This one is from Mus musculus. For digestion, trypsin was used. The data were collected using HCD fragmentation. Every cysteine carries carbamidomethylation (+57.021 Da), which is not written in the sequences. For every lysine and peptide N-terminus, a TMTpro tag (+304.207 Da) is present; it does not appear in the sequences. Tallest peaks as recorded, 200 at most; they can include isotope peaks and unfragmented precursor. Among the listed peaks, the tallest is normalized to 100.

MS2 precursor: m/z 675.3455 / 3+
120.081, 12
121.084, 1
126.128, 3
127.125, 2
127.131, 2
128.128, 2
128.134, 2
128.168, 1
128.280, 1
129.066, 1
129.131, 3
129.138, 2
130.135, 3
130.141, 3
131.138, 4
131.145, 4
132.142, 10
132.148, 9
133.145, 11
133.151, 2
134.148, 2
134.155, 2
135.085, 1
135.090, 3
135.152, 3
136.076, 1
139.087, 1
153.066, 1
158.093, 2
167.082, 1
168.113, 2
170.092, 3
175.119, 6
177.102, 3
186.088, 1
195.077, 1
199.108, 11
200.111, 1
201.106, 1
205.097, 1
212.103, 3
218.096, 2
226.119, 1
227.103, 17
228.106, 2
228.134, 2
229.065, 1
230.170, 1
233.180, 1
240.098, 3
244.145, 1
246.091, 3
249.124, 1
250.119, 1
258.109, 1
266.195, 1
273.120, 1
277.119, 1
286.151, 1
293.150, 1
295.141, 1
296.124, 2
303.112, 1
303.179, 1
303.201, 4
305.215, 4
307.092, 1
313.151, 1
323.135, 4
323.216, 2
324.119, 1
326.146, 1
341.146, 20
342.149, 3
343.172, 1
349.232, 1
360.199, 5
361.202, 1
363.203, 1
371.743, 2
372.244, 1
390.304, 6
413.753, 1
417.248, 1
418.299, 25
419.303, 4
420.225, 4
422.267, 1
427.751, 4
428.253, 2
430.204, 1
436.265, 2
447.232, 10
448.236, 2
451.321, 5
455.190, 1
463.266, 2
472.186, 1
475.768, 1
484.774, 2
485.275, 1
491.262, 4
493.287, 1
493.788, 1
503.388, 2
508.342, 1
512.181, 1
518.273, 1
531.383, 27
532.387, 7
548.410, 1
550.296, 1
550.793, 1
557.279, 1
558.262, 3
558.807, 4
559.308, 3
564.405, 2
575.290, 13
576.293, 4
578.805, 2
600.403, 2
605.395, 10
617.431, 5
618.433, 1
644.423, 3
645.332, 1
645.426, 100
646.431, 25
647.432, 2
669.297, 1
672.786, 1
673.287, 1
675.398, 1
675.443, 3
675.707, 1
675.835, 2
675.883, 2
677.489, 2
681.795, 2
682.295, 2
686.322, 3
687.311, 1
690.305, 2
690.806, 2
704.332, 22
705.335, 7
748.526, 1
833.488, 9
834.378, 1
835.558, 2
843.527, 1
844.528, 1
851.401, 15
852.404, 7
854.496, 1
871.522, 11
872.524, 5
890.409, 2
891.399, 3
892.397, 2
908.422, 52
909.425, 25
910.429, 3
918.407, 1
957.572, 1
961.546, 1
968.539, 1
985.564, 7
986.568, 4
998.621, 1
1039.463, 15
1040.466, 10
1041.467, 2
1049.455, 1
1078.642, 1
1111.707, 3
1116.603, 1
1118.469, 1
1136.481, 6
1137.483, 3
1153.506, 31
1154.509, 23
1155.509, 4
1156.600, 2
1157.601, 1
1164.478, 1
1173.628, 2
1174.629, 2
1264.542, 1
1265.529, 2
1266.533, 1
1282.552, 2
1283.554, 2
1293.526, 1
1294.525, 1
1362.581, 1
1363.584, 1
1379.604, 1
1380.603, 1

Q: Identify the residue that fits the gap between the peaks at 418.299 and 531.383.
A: Here the gap is 113.084, a match for leucine or isoleucine (L/I) with its residue mass of 113.084.

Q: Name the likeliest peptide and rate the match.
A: LINPENMGFEQSGQR
Estimated confidence: near certain, 99%

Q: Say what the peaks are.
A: y1 175.12, y2 303.18, y3 360.20, y4 447.23, y5 575.29, y6 704.33, y7 851.40, y8 908.42, y9 1039.46, y10 1153.51, y11 1282.55, y12 1379.60, y12++ 690.31, b1 418.30, b2 531.38, b3 645.43, b5 871.52, b6 985.56, b7 1116.60, b8 1173.63, y1-NH3 158.09, y2-NH3 286.15, y3-NH3 343.17, y4-NH3 430.20, y5-H2O 557.28, y5-NH3 558.26, y6-H2O 686.32, y6-NH3 687.31, y7-NH3 834.38, y8-H2O 890.41, y8-NH3 891.40, y10-NH3 1136.48, y11-H2O 1264.54, y11-NH3 1265.53, y12-NH3 1362.58, y12-NH3++ 681.80, b5-NH3 854.50, b6-NH3 968.54, b8-NH3 1156.60, a1 390.30, a2 503.39, a3 617.43, a5 843.53, a6 957.57, internal-GF-CO 177.10, internal-GQ 186.09, internal-PE-CO 199.11, internal-GF 205.10, internal-NP 212.10, internal-NM-CO 218.10, internal-PE 227.10, internal-IN 228.13, internal-EQ-H2O 240.10, internal-NM 246.09, internal-FE-CO 249.12, internal-EQ 258.11, internal-QSG 273.12, internal-FE 277.12, internal-NMG 303.11, internal-NPE-H2O 323.14, internal-NPE 341.15, internal-NPEN 455.19, internal-PENM 472.19, imm(F) 120.08, whole tag 305.22, reporter ion 126.13, reporter ion 127.13, reporter ion 127.13, reporter ion 128.13, reporter ion 128.13, reporter ion 129.13, reporter ion 129.14, reporter ion 130.14, reporter ion 130.14, reporter ion 131.14, reporter ion 131.15, reporter ion 132.14, reporter ion 132.15, reporter ion 133.15, reporter ion 133.15, reporter ion 134.15, reporter ion 134.16, reporter ion 135.15, imm(F) M+1 121.08, internal-PE-CO M+1 200.11, internal-PE M+1 228.11, internal-NPE M+1 342.15, y3 M+1 361.20, b1 M+1 419.30, y4 M+1 448.24, b2 M+1 532.39, y5 M+1 576.29, a3 M+1 618.43, b3 M+1 646.43, b3 M+2 647.43, y12-NH3++ M+1 682.30, y12++ M+1 690.81, y6 M+1 705.34, a5 M+1 844.53, y7 M+1 852.40, b5 M+1 872.52, y8-NH3 M+1 892.40, y8 M+1 909.43, y8 M+2 910.43, b6 M+1 986.57, y9 M+1 1040.47, y9 M+2 1041.47, y10-NH3 M+1 1137.48, y10 M+1 1154.51, y10 M+2 1155.51, b8-NH3 M+1 1157.60, b8 M+1 1174.63, y11-NH3 M+1 1266.53, y11 M+1 1283.55, y12-NH3 M+1 1363.58, y12 M+1 1380.60

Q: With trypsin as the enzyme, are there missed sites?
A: None.

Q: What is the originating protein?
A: Sacsin (Sacs, Q9JLC8), residues 1445 to 1459.